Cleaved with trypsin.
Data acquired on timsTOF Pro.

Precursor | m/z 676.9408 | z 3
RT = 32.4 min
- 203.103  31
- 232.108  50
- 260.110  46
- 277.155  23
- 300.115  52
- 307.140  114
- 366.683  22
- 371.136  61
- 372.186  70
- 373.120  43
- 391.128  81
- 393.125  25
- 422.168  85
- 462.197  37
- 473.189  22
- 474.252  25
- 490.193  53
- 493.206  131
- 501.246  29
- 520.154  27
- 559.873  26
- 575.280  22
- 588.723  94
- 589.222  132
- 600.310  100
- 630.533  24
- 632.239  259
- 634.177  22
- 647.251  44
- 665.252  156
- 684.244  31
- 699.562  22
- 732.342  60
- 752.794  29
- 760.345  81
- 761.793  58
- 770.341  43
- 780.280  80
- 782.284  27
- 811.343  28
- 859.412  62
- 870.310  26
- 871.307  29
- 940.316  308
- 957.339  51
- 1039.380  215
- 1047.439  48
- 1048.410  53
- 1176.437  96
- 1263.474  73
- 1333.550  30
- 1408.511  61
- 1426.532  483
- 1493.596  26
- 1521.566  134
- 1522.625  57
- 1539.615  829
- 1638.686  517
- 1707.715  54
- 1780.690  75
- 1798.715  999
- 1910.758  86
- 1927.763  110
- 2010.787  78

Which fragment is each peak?
* 307.140 = y2 +C[Carbamidomethyl]K
* 422.168 = y3 +D
* 493.206 = y4 +A
* 665.252 = y6 +GD
* 780.280 = y7 +D
* 940.316 = y8 +C[Carbamidomethyl]
* 1039.380 = y9 +V
* 1176.437 = y10 +H
* 588.723 = y10(2+)
* 1263.474 = y11 +S
* 632.239 = y11(2+)
* 1426.532 = y12 +Y
* 1539.615 = y13 +L
* 1638.686 = y14 +V
* 1798.715 = y15 +C[Carbamidomethyl]
* 1927.763 = y16 +E
* 391.128 = b3 +TEC[Carbamidomethyl]
* 490.193 = b4 +V
* 1408.511 = y12-H2O
* 761.793 = y13-NH3(2+)
* 1780.690 = y15-H2O
* 373.120 = b3-H2O
* 203.103 = a2
* 462.197 = a4
* 277.155 = int. LY
* 501.246 = int. LYSH
* 589.222 = y10(2+) isotope

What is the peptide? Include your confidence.
TEC[Carbamidomethyl]VLYSHVC[Carbamidomethyl]DGDADC[Carbamidomethyl]K
Assignment confidence: 0.99

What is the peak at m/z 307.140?
Ion: y2. m/z: 307.140. Corresponds to the last 2 residues (CK), charge 1+.

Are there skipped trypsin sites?
No site was missed.

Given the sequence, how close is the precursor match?
Calc. m/z 676.9414, error -0.9 ppm.